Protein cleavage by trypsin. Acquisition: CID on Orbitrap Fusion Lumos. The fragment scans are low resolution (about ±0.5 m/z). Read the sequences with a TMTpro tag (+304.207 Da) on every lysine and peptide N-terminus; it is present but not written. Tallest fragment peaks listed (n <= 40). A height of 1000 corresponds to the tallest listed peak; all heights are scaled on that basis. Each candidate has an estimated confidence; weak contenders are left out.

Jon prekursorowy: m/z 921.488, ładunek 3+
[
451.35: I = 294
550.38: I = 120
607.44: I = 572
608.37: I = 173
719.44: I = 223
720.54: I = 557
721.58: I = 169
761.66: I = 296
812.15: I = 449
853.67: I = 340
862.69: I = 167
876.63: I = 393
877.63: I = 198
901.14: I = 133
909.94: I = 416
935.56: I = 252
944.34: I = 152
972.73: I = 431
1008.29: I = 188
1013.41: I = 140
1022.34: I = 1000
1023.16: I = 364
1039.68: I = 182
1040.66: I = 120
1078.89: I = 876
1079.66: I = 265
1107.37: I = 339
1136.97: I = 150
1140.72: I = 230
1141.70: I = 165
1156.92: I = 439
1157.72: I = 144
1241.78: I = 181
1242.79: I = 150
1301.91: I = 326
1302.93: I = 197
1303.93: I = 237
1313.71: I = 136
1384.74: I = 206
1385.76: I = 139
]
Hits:
#1 ADIDYNTSEAHTTYGVIGVK	confident
Mods: only the fixed ones
Intensity explained: 77%
Bonds covered: 13 of 19
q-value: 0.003
Fragment ions:
451.35,y(1)
550.38,y(2)
607.44,y(3)
608.37,y(3) 13C
719.44,b(4)
720.54,y(4)
721.58,y(4) 13C
761.66,b(11)^2
812.15,b(12)^2
853.67,b(13)-H2O^2
862.69,b(13)^2
876.63,y(6)
877.63,y(6) 13C
944.34,b(14)^2
972.73,b(15)^2
1022.34,b(16)^2 or y(16)^2
1039.68,y(7)
1040.66,y(7) 13C
1078.89,b(17)^2
1107.37,b(18)^2
1136.97,y(18)^2
1140.72,y(8)
1141.70,y(8) 13C
1156.92,b(19)^2
1241.78,y(9)
1242.79,y(9) 13C
1313.71,b(9)
1384.74,b(10)
1385.76,b(10) 13C